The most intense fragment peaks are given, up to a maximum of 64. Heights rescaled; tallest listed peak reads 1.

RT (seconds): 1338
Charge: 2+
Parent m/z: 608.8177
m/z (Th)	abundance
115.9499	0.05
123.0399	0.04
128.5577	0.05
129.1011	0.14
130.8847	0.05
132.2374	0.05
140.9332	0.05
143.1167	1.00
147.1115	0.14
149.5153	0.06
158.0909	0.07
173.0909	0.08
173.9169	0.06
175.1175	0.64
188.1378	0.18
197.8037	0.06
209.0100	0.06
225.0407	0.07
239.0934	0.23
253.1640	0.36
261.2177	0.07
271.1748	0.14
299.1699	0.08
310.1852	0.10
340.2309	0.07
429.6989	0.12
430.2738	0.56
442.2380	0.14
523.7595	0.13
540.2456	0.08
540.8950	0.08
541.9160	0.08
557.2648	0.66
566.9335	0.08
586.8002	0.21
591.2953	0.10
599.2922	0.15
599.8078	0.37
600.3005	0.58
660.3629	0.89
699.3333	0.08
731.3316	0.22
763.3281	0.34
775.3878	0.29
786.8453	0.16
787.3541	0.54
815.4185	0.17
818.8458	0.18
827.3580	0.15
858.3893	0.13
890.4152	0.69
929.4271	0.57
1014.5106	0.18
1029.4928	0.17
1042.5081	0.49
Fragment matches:
- 175.1175: y_1 +R
- 430.2738: y_4 +AAI
- 660.3629: y_6 +TE
- 775.3878: y_7 +D
- 890.4152: y_8 +D
- 523.7595: y_9++ +R
- 442.2380: b_3 +[Carbamidomethyl]-LRD
- 557.2648: b_4 +D
- 787.3541: b_6 +TE
- 858.3893: b_7 +A
- 429.6989: b_7++
- 929.4271: b_8 +A
- 1042.5081: b_9 +I
- 158.0909: y_1-NH3
- 271.1748: y_2-NH3
- 1029.4928: y_9-NH3
- 310.1852: b_2-NH3
- 143.1167: a_1
- 1014.5106: a_9
- 599.8078: precursor-H2O++
- 600.3005: precursor-NH3++
Ranked matches:
#1 [Carbamidomethyl]-LRDDTEAAIR, probable
Precursor mass error: +0.1 ppm
Explained intensity: 68%
Cleavages seen: 8 of 9
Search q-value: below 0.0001
Taxon: Homo sapiens

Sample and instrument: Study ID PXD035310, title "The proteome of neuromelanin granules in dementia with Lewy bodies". Sample source (organism): Homo sapiens. Peptides were generated by digestion with trypsin. The fragmentation method was HCD, and the measurements were made on Orbitrap Fusion Lumos.